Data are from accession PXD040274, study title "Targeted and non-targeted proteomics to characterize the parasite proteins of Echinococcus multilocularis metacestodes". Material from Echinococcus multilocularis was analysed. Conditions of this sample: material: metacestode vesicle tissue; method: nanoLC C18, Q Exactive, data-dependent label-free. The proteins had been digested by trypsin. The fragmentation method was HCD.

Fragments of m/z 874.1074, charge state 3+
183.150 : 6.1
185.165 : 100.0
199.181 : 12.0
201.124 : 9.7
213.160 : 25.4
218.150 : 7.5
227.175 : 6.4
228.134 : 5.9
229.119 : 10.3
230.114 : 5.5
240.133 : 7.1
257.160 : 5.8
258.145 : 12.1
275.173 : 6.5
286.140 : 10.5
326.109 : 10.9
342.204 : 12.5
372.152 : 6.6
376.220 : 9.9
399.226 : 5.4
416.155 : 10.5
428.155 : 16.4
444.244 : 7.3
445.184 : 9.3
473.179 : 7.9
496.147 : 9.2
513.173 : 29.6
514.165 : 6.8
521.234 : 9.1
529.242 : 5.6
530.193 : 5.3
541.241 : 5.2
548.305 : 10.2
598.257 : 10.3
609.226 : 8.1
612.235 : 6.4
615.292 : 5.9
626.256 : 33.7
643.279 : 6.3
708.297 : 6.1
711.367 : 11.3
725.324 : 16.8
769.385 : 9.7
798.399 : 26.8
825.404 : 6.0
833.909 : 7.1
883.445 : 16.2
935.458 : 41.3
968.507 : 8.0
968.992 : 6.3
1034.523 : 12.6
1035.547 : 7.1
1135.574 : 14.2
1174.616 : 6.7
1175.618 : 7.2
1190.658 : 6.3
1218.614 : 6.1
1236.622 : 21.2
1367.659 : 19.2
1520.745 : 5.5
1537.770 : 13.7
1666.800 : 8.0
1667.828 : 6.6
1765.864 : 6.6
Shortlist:
  VIND[Dehydrated]NFGIVEGLMTTVHSYTATQK 0.85
  none of these 0.15
Mods: dehydration on D4
Explained intensity: 68%
Bond coverage: 15 of 23
Measured neutral mass: 2619.300 Da
Stretches of unproven order: V1-I2, N3-F6, G7-I8, G11-L12, T20-A21, Q23-K24
Ion assignments:
275.173 y2
376.220 y3
548.305 y5
711.367 y6
798.399 y7
935.458 y8
1034.523 y9
1135.574 y10
1236.622 y11
1367.659 y12
1537.770 y14
769.385 y14++
1666.800 y15
833.909 y15++
1765.864 y16
883.445 y16++
968.507 y18++
213.160 b2
257.160 y2-H2O
258.145 y2-NH3
1218.614 y11-H2O
1520.745 y14-NH3
825.404 y15-NH3++
521.234 b5-NH3
725.324 b7-NH3
1667.828 b16-H2O
185.165 a2
201.124 internal TV
228.134 internal IN
229.119 internal VE
230.114 internal TQ
286.140 internal VEG
326.109 internal ND[Dehydrated]N
342.204 internal IVE
399.226 internal GIVE
416.155 internal D[Dehydrated]NFG
473.179 internal ND[Dehydrated]NF